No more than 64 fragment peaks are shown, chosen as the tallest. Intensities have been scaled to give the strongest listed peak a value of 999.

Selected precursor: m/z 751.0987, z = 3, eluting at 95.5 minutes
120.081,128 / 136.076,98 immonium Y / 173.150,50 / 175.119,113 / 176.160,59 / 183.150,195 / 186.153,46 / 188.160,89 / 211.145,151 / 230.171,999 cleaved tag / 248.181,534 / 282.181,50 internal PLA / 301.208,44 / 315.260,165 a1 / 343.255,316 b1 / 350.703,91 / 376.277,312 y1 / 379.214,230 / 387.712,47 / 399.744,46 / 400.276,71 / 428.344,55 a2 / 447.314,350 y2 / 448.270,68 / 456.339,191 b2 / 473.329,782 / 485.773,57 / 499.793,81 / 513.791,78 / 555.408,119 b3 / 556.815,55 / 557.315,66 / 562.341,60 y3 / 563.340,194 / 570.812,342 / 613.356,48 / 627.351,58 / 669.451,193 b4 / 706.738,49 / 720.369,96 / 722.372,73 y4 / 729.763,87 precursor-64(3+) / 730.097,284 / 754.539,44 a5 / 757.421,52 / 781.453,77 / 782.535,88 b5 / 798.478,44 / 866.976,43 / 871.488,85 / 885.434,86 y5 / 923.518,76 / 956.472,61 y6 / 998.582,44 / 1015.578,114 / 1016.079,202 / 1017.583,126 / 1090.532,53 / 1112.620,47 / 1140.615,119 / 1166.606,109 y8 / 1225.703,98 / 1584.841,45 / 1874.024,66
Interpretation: (tmt)-LIVNLM(ox)RPLAYC(cam)DAK(tmt) (0.99)
Chemical formula: C95[13C]8H173N23[15N]2O26S2 | Explained intensity: 39% | Bonds covered: 12 of 14 | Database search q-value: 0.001 | Neutral mass: 2250.274 Da

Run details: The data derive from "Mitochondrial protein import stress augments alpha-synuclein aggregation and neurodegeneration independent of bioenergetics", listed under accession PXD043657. Species sampled: Mus musculus. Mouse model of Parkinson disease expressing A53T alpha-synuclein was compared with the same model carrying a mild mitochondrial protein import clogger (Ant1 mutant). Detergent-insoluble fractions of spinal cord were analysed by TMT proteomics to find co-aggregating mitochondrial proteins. The sample: material: spinal cord, Triton X-100 insoluble fraction; extract: 0.5% Triton X-100 insoluble fraction. Protease for the digest: trypsin. Data were collected on Orbitrap Fusion Lumos.